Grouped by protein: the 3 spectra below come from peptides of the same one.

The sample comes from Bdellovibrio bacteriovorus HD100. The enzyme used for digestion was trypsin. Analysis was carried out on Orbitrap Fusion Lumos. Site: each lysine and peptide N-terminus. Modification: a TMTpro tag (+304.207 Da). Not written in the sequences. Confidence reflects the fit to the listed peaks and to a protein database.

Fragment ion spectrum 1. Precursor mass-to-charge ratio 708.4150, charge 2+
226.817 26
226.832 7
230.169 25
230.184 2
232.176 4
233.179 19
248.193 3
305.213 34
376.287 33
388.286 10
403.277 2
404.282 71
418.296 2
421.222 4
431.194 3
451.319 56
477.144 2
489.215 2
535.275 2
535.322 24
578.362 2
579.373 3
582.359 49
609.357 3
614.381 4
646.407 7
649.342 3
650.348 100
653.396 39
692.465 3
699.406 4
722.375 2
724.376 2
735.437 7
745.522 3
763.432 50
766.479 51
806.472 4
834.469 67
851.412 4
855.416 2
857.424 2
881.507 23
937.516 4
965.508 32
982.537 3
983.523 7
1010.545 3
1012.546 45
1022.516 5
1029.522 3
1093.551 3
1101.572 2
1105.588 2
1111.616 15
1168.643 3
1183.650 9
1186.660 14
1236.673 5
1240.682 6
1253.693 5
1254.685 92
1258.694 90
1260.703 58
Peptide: VMDLAMK (very high)
Peaks accounted for: 305.213 [whole tag], 376.287 [a1+], 404.282 [b1+], 431.194 [int(MDLA)], 451.319 [y1+], 535.322 [b2+], 582.359 [y2+], 650.348 [b3+], 653.396 [y3+], 699.406 [prec-H2O++], 735.437 [a4+], 763.432 [b4+], 766.479 [y4+], 806.472 [a5+], 834.469 [b5+], 881.507 [y5+], 937.516 [a6+], 965.508 [b6+], 1012.546 [y6+]

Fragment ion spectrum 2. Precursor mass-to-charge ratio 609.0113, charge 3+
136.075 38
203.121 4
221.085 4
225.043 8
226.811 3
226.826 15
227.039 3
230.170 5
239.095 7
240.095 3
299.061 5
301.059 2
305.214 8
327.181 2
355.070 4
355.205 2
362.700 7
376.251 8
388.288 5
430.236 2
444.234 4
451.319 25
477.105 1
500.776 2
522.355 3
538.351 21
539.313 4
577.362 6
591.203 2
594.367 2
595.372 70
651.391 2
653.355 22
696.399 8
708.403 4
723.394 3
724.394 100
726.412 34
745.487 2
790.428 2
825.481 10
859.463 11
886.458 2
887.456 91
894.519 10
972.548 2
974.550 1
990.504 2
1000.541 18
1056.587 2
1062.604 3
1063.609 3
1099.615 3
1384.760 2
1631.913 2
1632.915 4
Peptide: AYGGAYIVMGSK (very high)
Peaks accounted for: 136.075 [Y immonium], 305.214 [whole tag], 376.251 [b1+], 451.319 [y1+], 538.351 [y2+], 539.313 [b2+], 577.362 [y3-H2O+], 595.372 [y3+], 653.355 [b4+], 696.399 [a5+], 708.403 [y4-H2O+], 724.394 [b5+], 726.412 [y4+], 825.481 [y5+], 859.463 [a6+], 887.456 [b6+], 972.548 [a7+], 1000.541 [b7+], 1099.615 [b8+]

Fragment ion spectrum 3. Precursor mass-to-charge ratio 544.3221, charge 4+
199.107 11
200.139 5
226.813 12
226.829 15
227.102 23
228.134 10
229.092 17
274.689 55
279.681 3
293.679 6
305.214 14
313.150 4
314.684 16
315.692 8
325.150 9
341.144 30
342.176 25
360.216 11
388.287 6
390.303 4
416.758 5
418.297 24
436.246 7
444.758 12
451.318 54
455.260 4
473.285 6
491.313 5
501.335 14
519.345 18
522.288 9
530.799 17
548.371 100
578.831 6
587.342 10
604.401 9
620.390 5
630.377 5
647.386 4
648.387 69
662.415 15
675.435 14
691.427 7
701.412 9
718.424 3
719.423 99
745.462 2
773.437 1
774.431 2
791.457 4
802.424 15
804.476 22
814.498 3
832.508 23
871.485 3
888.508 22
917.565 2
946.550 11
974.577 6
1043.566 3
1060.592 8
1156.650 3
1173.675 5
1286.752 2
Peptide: LTEALNNLIPENPK (very high)
Peaks accounted for: 199.107 [int(PE-CO)], 200.139 [int(LN-CO)], 227.102 [int(PE)], 228.134 [int(LN)], 229.092 [int(NN)], 274.689 [y2++], 305.214 [whole tag], 341.144 [int(PEN)], 342.176 [int(LNN)], 390.303 [a1+], 418.297 [b1+], 436.246 [y5-NH3++], 444.758 [y5++], 451.318 [y1+], 455.260 [int(LNNL)], 501.335 [b2-H2O+], 519.345 [b2+], 548.371 [y2+], 620.390 [a3+], 630.377 [b3-H2O+], 648.387 [b3+], 662.415 [y3+], 691.427 [a4+], 701.412 [b4-H2O+], 719.423 [b4+], 774.431 [y4-NH3+], 791.457 [y4+], 814.498 [b5-H2O+], 832.508 [b5+], 871.485 [y5-NH3+], 888.508 [y5+], 946.550 [b6+], 1043.566 [b7-NH3+], 1060.592 [b7+], 1156.650 [b8-NH3+], 1173.675 [b8+], 1286.752 [b9+]

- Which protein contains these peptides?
  Propionyl-CoA carboxylase beta chain (pccB, Q6MGR4).

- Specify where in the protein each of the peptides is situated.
  VMDLAMK (119-125), LTEALNNLIPENPK (273-286), AYGGAYIVMGSK (409-420).

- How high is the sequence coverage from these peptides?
  6% of the protein: 33 of 522 residues.